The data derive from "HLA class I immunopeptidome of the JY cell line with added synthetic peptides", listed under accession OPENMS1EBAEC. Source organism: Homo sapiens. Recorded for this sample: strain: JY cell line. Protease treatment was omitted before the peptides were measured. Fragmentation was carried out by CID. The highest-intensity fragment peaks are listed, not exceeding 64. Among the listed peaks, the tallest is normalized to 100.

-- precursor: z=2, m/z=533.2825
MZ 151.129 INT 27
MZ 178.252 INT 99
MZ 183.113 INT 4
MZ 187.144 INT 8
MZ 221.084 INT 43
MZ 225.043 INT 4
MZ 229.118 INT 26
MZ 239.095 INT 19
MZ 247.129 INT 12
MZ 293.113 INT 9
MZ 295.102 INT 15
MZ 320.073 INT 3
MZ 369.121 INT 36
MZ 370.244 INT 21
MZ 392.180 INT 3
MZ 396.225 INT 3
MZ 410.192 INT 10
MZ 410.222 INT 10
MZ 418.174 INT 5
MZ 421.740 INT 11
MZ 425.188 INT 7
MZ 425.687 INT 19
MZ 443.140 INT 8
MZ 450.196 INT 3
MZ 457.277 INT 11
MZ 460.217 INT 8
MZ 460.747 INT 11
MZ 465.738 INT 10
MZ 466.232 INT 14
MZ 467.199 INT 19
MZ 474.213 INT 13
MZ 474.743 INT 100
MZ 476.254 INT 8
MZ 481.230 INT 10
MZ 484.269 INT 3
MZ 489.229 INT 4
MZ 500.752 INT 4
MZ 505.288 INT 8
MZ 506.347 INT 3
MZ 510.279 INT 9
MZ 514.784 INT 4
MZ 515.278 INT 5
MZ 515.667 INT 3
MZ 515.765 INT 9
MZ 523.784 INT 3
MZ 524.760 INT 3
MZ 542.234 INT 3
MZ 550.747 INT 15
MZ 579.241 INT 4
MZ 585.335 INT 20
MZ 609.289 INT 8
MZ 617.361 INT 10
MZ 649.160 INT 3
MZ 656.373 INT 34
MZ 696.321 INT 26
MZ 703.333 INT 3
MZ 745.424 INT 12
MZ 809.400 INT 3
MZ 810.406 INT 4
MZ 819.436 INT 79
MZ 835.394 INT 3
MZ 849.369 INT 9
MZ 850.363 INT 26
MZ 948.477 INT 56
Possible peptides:
#1 KQISQAYEV, probability 99%
Mods: none | Chemical formula: C47H76N12O16 | Calculated mass: 1064.5502 Da | Error: +0.2 ppm | Share of listed intensity explained: 47% | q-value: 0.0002 | Source protein: DnaJ homolog subfamily A member 1 (DNAJA1, P31689) | Location: 46-54 | Order not fixed by the main ion series: K1-Q2
Peaks accounted for: 474.743: b8^2+ | 819.436: b7 | 948.477: b8 | 656.373: b6 | 229.118: y2-18 | 696.321: y6 | 370.244: b3 | 585.335: b5 | 466.232: b8-17^2+ | 247.129: y2 | 457.277: b4 | 465.738: b8-18^2+ | 481.230: y4 | 410.192: y3 | 410.222: b7^2+ | 293.113: int YE | 609.289: y5 | 392.180: y3-18 | 809.400: y7 | 450.196: int SQAY